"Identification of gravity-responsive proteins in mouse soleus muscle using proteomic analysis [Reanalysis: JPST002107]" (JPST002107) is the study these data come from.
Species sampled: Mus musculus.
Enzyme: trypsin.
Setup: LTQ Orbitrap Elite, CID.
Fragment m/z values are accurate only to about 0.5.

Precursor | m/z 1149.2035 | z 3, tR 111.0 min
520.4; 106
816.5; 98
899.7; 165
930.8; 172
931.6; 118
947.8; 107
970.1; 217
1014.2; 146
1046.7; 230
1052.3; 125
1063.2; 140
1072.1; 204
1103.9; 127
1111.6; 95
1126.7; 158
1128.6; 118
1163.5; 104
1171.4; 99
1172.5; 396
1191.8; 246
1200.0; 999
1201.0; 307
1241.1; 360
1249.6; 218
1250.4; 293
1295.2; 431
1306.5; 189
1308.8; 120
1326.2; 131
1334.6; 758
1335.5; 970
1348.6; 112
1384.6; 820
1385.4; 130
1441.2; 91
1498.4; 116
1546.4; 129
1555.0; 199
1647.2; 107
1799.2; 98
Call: SSYLNIVGLVGSIDN(deam)DFC(cam)GTDM(ox)TIGTDSALHR 0.35; else anything else 0.65
Measured neutral mass: 3444.589 Da
Annotated peaks: 899.7 = y16++, 1014.2 = y18++, 1046.7 = b10, 1063.2 = y19-H2O++, 1072.1 = y19++, 1128.6 = y20++, 1172.5 = y21++, 1241.1 = y23-H2O++, 1250.4 = y23++, 1295.2 = b24++, 1306.5 = y24++, 1326.2 = y25-H2O++, 1335.5 = y25++, 1384.6 = y26++, 1441.2 = y27++, 1498.4 = y28++, 1555.0 = y29++